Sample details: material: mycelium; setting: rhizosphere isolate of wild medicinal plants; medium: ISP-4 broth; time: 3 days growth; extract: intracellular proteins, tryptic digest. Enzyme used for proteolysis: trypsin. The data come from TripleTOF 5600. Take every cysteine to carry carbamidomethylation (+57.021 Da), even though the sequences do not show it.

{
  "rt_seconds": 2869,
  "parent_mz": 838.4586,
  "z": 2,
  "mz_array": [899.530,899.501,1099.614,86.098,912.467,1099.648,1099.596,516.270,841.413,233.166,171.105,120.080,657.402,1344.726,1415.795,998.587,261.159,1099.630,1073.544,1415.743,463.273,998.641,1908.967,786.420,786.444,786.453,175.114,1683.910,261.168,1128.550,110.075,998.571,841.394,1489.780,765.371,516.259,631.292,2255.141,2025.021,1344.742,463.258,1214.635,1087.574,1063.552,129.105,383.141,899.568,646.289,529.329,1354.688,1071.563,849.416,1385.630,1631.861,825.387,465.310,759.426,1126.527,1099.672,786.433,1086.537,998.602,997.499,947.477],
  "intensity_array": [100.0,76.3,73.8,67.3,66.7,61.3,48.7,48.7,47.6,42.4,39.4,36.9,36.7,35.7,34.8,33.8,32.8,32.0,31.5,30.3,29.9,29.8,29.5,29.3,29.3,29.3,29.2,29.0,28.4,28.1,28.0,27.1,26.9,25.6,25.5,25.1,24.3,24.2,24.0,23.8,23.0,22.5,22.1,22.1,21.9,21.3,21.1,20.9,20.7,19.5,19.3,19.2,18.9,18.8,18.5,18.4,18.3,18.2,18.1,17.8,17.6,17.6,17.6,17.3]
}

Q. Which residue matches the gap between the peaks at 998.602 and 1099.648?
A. The gap is 101.046, which matches threonine (T), residue mass 101.048.

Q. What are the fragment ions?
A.
86.098  immonium L/I
120.080  immonium F
233.166  a2
261.159  b2
657.402  y6
786.444  y7
899.530  y8
998.602  y9
1099.648  y10
1344.726  y12

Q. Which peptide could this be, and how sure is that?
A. LFANMTVLENVLVGR
Reliability: 99%

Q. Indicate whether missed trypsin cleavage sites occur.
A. Zero missed sites.

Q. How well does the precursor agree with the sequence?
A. The computed m/z is 838.4636; the error is therefore -6.0 ppm.

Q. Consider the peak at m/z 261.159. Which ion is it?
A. mz=261.159; ion=b2; description=the first 2 residues (LF), charge 1+